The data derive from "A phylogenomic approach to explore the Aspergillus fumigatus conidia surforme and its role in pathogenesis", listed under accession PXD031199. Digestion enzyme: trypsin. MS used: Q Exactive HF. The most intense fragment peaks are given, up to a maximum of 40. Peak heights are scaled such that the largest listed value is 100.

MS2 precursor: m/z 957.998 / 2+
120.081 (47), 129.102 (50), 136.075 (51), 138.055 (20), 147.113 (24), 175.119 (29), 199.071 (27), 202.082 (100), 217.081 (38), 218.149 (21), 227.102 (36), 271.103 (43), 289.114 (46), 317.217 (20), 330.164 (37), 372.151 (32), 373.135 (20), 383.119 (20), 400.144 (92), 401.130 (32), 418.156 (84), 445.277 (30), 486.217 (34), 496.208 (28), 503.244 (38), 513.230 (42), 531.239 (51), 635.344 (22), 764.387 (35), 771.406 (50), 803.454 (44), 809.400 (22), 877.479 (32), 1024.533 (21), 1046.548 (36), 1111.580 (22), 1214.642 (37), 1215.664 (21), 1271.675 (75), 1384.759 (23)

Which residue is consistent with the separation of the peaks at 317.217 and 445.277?
The gap is 128.060, which matches glutamine (Q), residue mass 128.059.

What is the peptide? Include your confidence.
1. SNSEIIGPAGWSGTIQVAK (prob. 0.99)

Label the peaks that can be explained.
- y1, 147.113
- y2, 218.149
- y3, 317.217
- y4, 445.277
- y8, 803.454
- y10, 1046.548
- y12, 1214.642
- y13, 1271.675
- y14, 1384.759
- b2, 202.082
- b3, 289.114
- b4, 418.156
- b5, 531.239
- y1-H2O, 129.102
- b3-H2O, 271.103
- b4-H2O, 400.144
- b4-NH3, 401.130
- b5-H2O, 513.230
- a5, 503.244
- int. SE-H2O, 199.071
- int. SE, 217.081
- int. SEI, 330.164

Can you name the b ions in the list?
b2, b3, b4 and b5.

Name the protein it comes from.
Glucan endo-1,3-beta-D-glucosidase 1 (ALT_8678, A0AAN4TEK3, Aspergillus lentulus), residues 455 to 473; number of other genes with the same peptide: 3.

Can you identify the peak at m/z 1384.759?
The signal at m/z 1384.759 corresponds to y14, namely the last 14 residues (IGPAGWSGTIQVAK), charge 1+.